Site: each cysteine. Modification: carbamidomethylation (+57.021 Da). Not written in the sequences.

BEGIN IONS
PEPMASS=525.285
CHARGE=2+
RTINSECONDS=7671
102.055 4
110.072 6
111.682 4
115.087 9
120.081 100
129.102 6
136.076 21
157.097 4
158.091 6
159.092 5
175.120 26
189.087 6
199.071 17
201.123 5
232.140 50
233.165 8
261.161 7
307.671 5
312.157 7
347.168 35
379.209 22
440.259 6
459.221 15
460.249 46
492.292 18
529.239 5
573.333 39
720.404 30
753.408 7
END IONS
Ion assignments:
ion	m/z
y1	175.120
y2	232.140
y3	347.168
y4	460.249
y5	573.333
y6	720.404
y1-17	158.091
b2-18	199.071
b3-18	312.157
b4-18	459.221
a1	102.055
a2	189.087
int SL	201.123
int LF-28	233.165
int LF	261.161
imm F	120.081
Peptide call: ESLFLIN(+0.98)GR
Chance of being right: 99%
PTMs: deamidation on N7 | Calculated monoisotopic mass: 1048.5553 Da | Share of listed intensity explained: 77% | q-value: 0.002 | Order not shown by the fragments: E1-L3

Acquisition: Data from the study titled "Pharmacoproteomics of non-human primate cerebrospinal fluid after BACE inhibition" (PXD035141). Material from Macaca mulatta was analysed. The sample: material: cerebrospinal fluid. Protease for the digest: trypsin. Instrument used: Q Exactive. Fragmentation used: HCD.